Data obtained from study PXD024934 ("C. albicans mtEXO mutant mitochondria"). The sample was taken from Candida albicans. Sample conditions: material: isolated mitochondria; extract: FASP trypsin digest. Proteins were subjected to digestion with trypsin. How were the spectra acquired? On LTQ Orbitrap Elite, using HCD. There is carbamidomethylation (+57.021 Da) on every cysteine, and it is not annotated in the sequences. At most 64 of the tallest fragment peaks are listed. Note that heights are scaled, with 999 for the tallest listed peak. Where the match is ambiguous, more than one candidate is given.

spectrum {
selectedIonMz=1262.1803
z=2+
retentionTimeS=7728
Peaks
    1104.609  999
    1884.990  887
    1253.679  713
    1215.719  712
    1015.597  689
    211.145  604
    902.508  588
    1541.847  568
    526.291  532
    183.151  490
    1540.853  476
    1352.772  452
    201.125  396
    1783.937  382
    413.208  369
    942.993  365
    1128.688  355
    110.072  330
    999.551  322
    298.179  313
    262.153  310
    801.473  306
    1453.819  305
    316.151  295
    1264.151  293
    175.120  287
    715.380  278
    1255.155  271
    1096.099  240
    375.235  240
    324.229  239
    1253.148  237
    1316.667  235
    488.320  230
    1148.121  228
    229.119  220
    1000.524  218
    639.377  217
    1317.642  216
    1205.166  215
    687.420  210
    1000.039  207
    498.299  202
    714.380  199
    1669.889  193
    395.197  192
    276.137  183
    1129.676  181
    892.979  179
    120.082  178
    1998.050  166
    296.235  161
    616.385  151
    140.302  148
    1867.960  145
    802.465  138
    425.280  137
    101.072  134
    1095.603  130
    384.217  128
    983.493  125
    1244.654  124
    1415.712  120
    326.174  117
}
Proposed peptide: DLSPLITNESTHSILTNAQLLSR
Confidence in the match: secure
Modifications: none; Calculated mass: 2522.3340 Da; Protein: MICOS complex subunit MIC60 (MIC60, Q5A044); Protein's organism: Candida albicans
Identified fragments: [(101.07, "immonium Q"), (110.07, "immonium H"), (175.12, "y(1)"), (183.15, "internal PL-CO"), (201.13, "a(2)"), (211.15, "internal PL"), (229.12, "b(2)"), (262.15, "y(2)"), (298.18, "internal LSP"), (316.15, "b(3)"), (324.23, "internal PLI"), (375.24, "y(3)"), (395.20, "b(4)-H2O"), (413.21, "b(4)"), (425.28, "internal PLIT"), (488.32, "y(4)"), (498.30, "a(5)"), (526.29, "b(5)"), (616.39, "y(5)"), (639.38, "b(6)"), (687.42, "y(6)"), (801.47, "y(7)"), (902.51, "y(8)"), (942.99, "y(17)++"), (983.49, "b(9)"), (999.55, "y(18)++"), (1015.60, "y(9)"), (1095.60, "y(20)-H2O++"), (1096.10, "y(20)-NH3++"), (1104.61, "y(20)++"), (1128.69, "y(10)"), (1148.12, "y(21)++"), (1215.72, "y(11)"), (1253.15, "prec-H2O++"), (1253.68, "prec-NH3++"), (1352.77, "y(12)"), (1453.82, "y(13)"), (1540.85, "y(14)"), (1541.85, "y(14) 13C"), (1669.89, "y(15)"), (1783.94, "y(16)"), (1867.96, "y(17)-NH3"), (1884.99, "y(17)"), (1998.05, "y(18)")]